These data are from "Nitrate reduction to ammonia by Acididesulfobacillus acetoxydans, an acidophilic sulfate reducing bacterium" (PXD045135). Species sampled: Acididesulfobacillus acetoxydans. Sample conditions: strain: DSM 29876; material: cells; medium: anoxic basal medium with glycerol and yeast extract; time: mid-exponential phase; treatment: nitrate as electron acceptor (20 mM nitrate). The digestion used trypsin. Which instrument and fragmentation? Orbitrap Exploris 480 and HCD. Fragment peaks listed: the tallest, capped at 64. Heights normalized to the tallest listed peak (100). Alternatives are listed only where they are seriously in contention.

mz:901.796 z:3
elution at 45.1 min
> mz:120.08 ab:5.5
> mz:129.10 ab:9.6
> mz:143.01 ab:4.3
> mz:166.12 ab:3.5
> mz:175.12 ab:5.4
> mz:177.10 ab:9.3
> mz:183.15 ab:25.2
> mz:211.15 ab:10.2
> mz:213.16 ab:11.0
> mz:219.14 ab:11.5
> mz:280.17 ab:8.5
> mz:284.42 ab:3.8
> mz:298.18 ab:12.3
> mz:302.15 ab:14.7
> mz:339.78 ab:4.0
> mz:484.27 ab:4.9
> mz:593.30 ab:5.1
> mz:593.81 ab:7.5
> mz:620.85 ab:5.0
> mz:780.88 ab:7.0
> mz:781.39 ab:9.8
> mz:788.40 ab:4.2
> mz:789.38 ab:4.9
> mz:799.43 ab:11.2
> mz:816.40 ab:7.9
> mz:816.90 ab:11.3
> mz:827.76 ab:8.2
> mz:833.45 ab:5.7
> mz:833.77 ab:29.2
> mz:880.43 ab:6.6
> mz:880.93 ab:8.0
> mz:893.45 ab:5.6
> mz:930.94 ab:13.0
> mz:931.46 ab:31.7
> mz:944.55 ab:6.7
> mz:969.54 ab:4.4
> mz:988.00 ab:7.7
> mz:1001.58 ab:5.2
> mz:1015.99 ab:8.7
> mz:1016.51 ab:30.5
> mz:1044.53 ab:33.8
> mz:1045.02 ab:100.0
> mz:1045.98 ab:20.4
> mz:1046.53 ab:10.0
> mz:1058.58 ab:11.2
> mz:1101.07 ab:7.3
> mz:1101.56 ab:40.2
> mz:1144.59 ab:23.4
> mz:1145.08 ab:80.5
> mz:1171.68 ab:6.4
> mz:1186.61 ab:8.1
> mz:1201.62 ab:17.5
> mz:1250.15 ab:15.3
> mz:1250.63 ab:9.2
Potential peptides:
1) GFPLSLGGLTQ[+0.9840]APYDTLGDYFRGTR: favoured
Observed mass: 2702.366 Da
Ions assigned: imm(F) = 120.08, y1 = 175.12, a2 = 177.10, PL-CO internal = 183.15, PL internal = 211.15, PLS-H2O internal = 280.17, PLS internal = 298.18, b3 = 302.15, b5-H2O = 484.27, y10²⁺ = 593.30, y13²⁺ = 780.88, y6 = 799.43, y14²⁺ = 816.40, y14²⁺ 13C = 816.90, y23³⁺ = 833.77, y15²⁺ = 880.93, y16²⁺ = 931.46, y17²⁺ = 988.00, y18²⁺ = 1016.51, y19²⁺ = 1045.02, y20²⁺ = 1101.56, y21²⁺ = 1145.08, y22²⁺ = 1201.62, y23²⁺ = 1250.15